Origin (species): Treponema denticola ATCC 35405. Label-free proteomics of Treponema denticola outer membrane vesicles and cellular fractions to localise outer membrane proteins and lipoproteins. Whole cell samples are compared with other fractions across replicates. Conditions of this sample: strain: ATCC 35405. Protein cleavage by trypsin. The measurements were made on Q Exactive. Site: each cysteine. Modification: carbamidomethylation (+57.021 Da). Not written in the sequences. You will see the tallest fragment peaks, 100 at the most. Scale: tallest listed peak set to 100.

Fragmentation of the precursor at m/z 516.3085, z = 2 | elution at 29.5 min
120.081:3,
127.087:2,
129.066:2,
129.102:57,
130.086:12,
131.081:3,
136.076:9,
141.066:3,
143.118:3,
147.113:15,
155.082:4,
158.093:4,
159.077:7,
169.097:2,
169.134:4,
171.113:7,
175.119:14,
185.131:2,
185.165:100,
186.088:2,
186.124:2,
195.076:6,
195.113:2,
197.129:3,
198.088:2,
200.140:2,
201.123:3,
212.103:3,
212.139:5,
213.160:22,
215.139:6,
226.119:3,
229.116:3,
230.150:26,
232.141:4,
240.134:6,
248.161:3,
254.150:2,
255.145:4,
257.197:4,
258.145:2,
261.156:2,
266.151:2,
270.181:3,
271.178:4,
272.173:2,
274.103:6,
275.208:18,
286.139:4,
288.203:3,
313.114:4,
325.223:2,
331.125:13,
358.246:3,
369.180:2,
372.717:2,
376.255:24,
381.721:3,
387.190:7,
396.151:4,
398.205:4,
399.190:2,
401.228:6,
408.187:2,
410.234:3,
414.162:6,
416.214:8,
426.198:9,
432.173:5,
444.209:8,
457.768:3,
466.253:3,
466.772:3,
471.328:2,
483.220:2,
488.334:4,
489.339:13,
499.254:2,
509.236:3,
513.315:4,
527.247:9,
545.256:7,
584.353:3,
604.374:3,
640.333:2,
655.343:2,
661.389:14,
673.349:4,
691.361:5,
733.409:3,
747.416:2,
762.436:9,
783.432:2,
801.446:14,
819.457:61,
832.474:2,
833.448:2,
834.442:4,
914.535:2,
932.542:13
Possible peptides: {"VLGTGDITKK": "almost certain"}
Mods: none; Molecular formula: C45H82N12O15; Error: +0.2 ppm; Share of listed intensity explained: 70%; Cleavages seen: 8 of 9; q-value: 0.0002; Protein: Large ribosomal subunit protein uL15 (rplO, Q73PL3); Protein positions: 113-122; Observed mass: 1030.602 Da; Order taken from the database: G5-D6
Peaks accounted for: 129.102 is y1-18, 130.086 is y1-17, 131.081 is int GT-28, 141.066 is int GT-18, 143.118 is int LG-28, 147.113 is y1, 159.077 is int GT, 171.113 is int LG, 185.165 is a2, 197.129 is int IT-18, 201.123 is int DI-28, 212.139 is int TK-18, 213.160 is b2, 215.139 is int IT, 229.116 is int DI, 230.150 is int TK, 257.197 is y2-18, 270.181 is b3, 274.103 is int TGD, 275.208 is y2, 286.139 is int GDI, 331.125 is int GTGD, 358.246 is y3-18, 372.717 is y7-18^2, 376.255 is y3, 381.721 is y7^2, 387.190 is int TGDI, 401.228 is y8-18^2, 410.234 is y8^2, 457.768 is y9-18^2, 466.772 is y9^2, 471.328 is y4-18, 489.339 is y4, 661.389 is y6, 762.436 is y7, 801.446 is y8-18, 819.457 is y8, 914.535 is y9-18, 932.542 is y9